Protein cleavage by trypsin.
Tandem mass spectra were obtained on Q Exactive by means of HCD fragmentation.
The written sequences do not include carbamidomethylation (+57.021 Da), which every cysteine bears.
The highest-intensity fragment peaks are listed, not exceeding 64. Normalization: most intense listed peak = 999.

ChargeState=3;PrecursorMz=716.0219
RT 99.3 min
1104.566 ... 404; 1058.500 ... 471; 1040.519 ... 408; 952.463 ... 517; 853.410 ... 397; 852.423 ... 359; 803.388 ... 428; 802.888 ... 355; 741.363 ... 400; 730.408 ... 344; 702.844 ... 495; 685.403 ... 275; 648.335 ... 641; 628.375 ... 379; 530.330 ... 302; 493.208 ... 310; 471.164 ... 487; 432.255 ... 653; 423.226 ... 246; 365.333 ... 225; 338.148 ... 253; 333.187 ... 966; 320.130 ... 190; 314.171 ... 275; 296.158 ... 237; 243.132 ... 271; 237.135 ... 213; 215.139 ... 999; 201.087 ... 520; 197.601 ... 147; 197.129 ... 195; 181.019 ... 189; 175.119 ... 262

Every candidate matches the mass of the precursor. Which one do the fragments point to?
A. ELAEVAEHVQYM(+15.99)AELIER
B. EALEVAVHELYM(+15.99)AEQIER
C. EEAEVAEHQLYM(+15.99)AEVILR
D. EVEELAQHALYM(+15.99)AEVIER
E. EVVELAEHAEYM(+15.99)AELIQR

Which one? A, ELAEVAEHVQYM(+15.99)AELIER. b and y ions matched to peaks: 9 for A, 5 for B, 1 for C, 1 for D and 1 for E.

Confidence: confident
Fragment annotation: 215.139 (a2), 952.463 (y16^2), 702.844 (y11^2), 803.388 (y13^2 isotope), 1104.566 (y9-CH4SO), 852.423 (y14^2), 802.888 (y13^2), 730.408 (y6), 530.330 (y4), 314.171 (b3), 243.132 (b2), 175.119 (y1), 338.148 (AEH internal), 296.158 (b3-H2O)